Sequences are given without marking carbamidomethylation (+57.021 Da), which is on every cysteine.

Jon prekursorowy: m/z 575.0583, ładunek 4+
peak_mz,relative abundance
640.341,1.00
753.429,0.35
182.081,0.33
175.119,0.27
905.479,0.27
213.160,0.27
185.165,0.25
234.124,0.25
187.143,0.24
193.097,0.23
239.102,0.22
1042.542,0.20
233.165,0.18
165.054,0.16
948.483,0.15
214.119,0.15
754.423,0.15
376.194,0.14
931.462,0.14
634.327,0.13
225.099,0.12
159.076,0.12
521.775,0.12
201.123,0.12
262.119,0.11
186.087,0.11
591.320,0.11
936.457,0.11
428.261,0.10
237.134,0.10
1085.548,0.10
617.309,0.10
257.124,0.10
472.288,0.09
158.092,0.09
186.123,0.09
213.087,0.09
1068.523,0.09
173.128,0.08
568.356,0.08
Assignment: ASIRPDIVNFVHSNISK(carb)NSR
ID confidence: unlikely
Precursor neutral mass: 2296.204 Da
Marked peaks:
158.092  y1-NH3
159.076  b2
175.119  y1
376.194  y3
428.261  b4
634.327  y5
640.341  b6
753.429  b7
931.462  y8-NH3
948.483  y8
1068.523  y9-NH3
1085.548  y9

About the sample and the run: The digestion used trypsin. The peptide ions were fragmented by HCD.